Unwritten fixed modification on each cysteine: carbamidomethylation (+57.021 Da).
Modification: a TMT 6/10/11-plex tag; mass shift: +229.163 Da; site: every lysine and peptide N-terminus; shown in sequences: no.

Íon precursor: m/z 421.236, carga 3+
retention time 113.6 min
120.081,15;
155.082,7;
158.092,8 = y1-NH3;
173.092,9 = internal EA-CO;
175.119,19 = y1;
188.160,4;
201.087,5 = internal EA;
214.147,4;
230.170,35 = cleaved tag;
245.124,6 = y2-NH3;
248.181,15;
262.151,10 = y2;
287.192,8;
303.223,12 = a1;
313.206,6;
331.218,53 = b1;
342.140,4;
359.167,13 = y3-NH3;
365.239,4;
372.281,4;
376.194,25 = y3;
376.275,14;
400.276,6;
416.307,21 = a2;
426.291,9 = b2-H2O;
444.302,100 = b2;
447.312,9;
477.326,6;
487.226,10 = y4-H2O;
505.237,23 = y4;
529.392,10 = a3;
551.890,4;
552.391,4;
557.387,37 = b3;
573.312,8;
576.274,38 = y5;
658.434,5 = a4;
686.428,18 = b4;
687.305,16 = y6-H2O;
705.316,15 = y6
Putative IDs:
  TLLEAENSR - very strong
Modifications: only the fixed ones
Elemental formula: C50[13C]4H93N14[15N]O19
Calculated mass: 1260.6877 Da
Share of listed intensity explained: 80%
Bond coverage: 8 of 8
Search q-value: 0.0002
Protein: Nestin (NES, P48681)
Location: 304-312
Taxon: Homo sapiens
Observed mass: 1260.686 Da

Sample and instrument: The sample originates from Homo sapiens. Sample conditions: material: lung tissue; clinical group: never-smoker lung adenocarcinoma without EGFR or ALK alteration; extract: tryptic peptides, high-pH reversed-phase fraction, global proteome; fraction: 10. Protein digestion was performed with trypsin. MS2 spectra: HCD, acquired on Q Exactive.